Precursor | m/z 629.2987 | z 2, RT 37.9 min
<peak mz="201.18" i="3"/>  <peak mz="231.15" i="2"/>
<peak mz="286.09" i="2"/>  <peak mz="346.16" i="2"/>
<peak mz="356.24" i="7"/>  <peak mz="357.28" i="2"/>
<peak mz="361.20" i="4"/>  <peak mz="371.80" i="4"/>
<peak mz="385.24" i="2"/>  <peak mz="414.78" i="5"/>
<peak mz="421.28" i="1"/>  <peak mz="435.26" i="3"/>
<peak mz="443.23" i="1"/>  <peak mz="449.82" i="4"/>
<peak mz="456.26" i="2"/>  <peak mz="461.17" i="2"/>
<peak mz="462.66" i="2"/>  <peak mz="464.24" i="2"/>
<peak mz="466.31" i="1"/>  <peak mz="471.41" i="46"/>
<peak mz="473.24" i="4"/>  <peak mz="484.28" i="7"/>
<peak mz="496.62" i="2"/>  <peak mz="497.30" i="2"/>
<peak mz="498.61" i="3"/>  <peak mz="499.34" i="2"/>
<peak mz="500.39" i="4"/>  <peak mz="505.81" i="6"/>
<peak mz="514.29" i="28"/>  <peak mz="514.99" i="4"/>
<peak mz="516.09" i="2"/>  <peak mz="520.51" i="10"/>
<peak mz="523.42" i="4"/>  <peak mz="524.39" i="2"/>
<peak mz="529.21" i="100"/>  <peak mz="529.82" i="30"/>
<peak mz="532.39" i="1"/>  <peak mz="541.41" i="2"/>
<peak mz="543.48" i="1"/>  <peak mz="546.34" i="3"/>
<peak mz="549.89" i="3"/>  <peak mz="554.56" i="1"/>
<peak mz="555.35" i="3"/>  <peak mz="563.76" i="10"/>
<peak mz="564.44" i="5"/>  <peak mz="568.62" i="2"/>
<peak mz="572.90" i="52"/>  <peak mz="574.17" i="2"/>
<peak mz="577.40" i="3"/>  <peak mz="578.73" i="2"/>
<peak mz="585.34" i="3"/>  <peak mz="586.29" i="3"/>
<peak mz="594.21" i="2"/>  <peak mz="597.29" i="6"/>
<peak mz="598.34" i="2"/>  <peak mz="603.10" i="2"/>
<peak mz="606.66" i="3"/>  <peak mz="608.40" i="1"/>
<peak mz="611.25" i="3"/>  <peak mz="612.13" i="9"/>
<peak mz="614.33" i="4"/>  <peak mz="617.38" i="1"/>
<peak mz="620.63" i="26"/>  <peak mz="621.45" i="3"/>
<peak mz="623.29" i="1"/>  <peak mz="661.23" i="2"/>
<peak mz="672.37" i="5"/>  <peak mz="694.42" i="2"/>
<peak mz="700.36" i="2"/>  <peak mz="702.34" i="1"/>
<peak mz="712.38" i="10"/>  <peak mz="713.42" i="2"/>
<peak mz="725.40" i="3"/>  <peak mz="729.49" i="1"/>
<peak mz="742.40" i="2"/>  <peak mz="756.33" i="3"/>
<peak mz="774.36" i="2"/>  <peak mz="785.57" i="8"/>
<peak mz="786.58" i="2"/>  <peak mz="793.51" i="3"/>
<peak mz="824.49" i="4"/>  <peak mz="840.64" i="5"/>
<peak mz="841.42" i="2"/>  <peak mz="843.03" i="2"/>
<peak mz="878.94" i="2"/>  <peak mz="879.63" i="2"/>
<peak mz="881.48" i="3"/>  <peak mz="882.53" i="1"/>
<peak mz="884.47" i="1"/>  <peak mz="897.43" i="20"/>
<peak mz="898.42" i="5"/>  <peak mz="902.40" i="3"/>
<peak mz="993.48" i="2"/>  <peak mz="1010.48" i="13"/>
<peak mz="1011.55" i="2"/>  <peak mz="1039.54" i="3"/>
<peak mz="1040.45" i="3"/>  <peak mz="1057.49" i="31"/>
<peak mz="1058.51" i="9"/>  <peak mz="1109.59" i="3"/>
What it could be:
1. TVC[Carbamidomethyl]GQDLQSHL: secure
Mods: carbamidomethylation on C3
Monoisotopic mass: 1256.5819 Da
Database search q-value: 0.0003
Precursor neutral mass: 1256.583 Da
Order taken from the database: T1-V2, G4-Q5, S9-H10
Fragment matches: y3 = 356.24, y4 = 484.28, y5 = 597.29, y6 = 712.38, y8 = 897.43, y9 = 1057.49, b2 = 201.18, b3 = 361.20, b5 = 546.34, b7 = 774.36, b8 = 902.40, b10^2+ = 563.76, y9-H2O = 1039.54, y9-H2O^2+ = 520.51, b7-H2O = 756.33, y9^2+ or b5-NH3 = 529.21, precursor-H2O^2+ = 620.63, y3 isotope = 357.28, y5 isotope = 598.34, y6 isotope = 713.42, y8 isotope = 898.42, y9 isotope = 1058.51

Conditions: organism=Homo sapiens. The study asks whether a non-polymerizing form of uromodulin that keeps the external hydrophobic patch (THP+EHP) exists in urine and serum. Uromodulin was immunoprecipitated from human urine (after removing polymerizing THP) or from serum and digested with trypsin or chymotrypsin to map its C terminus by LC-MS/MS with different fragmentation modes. Conditions of this sample: method: Orbitrap Fusion Lumos, chymotrypsin digest, CID. Proteins were proteolysed with chymotrypsin. The spectra were recorded with CID fragmentation. Fragment m/z values are accurate only to about 0.5.